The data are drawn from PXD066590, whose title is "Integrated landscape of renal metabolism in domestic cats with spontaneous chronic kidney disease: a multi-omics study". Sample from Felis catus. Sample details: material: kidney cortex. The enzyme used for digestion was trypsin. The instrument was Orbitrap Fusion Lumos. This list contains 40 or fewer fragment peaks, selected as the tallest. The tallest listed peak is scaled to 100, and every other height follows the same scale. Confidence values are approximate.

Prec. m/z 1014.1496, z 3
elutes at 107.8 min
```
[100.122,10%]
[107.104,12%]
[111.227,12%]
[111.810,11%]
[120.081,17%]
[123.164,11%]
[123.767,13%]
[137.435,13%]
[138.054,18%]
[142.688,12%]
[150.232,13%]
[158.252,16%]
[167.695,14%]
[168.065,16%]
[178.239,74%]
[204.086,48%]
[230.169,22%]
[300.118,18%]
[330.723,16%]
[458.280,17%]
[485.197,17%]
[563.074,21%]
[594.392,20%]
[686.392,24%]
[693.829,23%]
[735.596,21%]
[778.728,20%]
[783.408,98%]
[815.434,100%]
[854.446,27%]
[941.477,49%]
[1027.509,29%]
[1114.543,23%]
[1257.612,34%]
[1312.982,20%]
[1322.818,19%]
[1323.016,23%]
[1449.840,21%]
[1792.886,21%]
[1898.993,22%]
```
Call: [TMT6plex]-LDVEEPDSANSSFYSTQSAPASQAGPR 0.90
Mods: a TMT 6/10/11-plex tag on the N-terminus
Molecular formula: C126[13C]4H199N34[15N]O49
Precursor error: +0.3 ppm
Intensity explained: 47%
Cleavages seen: 9 of 26
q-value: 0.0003
From protein: Nuclear mitotic apparatus protein 1 N-terminal hook domain-containing protein (NUMA1, A0ABI8A9V2)
Taxon: Felis catus
Neutral mass: 3039.427 Da
Order not shown by the fragments: L1-D2, V3-E4, P6-D7, A9-Y14, S15-Q17, P20-R27
Assignments: 120.081 (immonium F); 230.169 (tag ion); 300.118 (internal PDS); 458.280 (b2); 485.197 (internal PDSAN); 686.392 (b4); 783.408 (y8); 815.434 (b5); 854.446 (y9); 941.477 (y10); 1027.509 (b7); 1114.543 (b8); 1257.612 (y13)